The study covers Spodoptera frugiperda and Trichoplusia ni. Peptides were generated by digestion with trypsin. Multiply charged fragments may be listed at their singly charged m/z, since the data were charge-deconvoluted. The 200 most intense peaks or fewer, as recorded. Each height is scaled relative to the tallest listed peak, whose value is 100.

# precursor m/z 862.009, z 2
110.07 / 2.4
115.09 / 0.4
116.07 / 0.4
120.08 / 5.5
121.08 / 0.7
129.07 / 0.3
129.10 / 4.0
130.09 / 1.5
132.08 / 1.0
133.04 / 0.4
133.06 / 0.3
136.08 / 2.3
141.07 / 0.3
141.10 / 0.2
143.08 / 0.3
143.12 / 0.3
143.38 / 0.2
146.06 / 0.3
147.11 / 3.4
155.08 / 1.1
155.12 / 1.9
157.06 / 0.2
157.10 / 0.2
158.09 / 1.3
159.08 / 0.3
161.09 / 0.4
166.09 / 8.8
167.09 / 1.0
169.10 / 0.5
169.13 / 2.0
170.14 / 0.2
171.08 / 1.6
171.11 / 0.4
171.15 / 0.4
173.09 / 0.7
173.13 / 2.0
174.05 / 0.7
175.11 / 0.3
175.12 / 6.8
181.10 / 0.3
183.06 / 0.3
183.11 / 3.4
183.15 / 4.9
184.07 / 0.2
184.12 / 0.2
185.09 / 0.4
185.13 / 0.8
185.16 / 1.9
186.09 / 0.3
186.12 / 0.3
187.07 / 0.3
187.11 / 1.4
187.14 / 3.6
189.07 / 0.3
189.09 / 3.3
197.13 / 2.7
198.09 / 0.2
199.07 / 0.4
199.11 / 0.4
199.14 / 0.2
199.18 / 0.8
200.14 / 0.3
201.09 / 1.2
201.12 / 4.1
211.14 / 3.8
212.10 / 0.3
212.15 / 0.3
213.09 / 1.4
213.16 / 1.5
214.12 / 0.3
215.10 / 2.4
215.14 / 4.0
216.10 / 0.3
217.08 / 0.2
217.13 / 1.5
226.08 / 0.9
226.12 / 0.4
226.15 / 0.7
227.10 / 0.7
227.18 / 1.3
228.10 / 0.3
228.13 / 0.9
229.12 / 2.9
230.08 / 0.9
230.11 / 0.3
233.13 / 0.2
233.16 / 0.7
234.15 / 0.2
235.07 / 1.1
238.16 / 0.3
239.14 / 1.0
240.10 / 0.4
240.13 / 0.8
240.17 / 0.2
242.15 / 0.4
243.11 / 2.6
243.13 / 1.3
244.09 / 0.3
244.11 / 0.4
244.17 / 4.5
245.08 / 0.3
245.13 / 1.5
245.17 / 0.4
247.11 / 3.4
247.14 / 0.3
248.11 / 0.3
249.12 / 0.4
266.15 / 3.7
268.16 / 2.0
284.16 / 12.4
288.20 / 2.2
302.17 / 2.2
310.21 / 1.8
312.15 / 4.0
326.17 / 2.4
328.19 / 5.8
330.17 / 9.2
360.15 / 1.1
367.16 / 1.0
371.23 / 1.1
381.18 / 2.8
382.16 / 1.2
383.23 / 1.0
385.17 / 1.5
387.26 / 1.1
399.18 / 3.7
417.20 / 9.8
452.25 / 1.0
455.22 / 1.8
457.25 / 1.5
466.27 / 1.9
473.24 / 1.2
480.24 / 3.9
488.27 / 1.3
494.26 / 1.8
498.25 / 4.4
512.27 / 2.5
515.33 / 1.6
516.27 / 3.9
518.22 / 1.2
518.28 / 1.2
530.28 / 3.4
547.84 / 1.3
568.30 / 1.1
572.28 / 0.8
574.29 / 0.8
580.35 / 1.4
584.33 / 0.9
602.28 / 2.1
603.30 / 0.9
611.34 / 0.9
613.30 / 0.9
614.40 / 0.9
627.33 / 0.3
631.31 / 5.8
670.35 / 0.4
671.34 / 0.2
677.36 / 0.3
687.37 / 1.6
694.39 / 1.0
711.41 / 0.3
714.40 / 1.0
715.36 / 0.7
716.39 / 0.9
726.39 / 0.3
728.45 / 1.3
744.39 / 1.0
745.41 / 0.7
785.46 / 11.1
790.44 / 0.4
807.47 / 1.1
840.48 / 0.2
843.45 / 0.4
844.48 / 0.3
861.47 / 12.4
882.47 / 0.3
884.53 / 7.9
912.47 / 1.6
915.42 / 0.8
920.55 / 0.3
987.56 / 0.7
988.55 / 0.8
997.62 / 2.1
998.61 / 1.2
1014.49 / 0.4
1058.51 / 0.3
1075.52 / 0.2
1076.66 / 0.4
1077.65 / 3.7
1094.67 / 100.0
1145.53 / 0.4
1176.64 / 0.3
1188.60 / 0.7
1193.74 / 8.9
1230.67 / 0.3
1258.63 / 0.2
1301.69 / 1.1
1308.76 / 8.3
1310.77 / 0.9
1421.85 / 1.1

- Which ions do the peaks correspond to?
  175.12 (y1), 288.20 (y2), 515.33 (y4), 614.40 (y5), 728.45 (y6), 785.46 (y7), 884.53 (y8), 997.62 (y9), 1094.67 (y10), 547.84 (y10^2), 1193.74 (y11), 1308.76 (y12), 1421.85 (y13), 201.12 (b2), 302.17 (b3), 530.28 (b5), 158.09 (y1-NH3), 711.41 (y6-NH3), 1077.65 (y10-NH3), 183.11 (b2-H2O), 284.16 (b3-H2O), 512.27 (b5-H2O), 611.34 (b6-H2O), 920.55 (b9-H2O), 173.13 (a2), 129.10 (internal VG-CO), 157.10 (internal VG), 161.09 (internal ST-CO), 169.13 (internal VP-CO), 171.08 (internal ST-H2O), 183.15 (internal PI-CO), 185.16 (internal IV-CO), 186.12 (internal NV-CO), 187.11 (internal DV-CO), 187.14 (internal TL-CO), 189.09 (internal ST), 197.13 (internal VP), 199.18 (internal IL-CO), 200.14 (internal NI-CO), 211.14 (internal PI), 213.16 (internal IV), 214.12 (internal NV), 215.10 (internal DV), 215.14 (internal TL), 227.18 (internal IL), 228.13 (internal NI), 229.12 (internal LD), 310.21 (internal VPI), 312.15 (internal DVP), 328.19 (internal LDV), 330.17 (internal TLD), 417.20 (internal STLD), 170.14 (internal VP-CO iso1), 184.12 (b2-H2O iso1), 212.15 (internal PI iso1)

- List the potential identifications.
  ISTLDVPIVGNVNILR
Est. probability: 99%

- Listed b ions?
  b2, b3 and b5.

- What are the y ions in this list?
  y1, y2, y4, y5, y6, y7, y8, y9, y10, y11, y12 and y13.

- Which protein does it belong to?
  Uncharacterized protein LOC118266665 isoform X1 (LOC118266665, A0A9R0D0C8, Spodoptera frugiperda), residues 181 to 196 (other genes whose proteins hold it: 1).

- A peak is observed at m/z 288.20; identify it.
  At m/z 288.20: y2, corresponding to the last 2 residues (LR), charge 1+.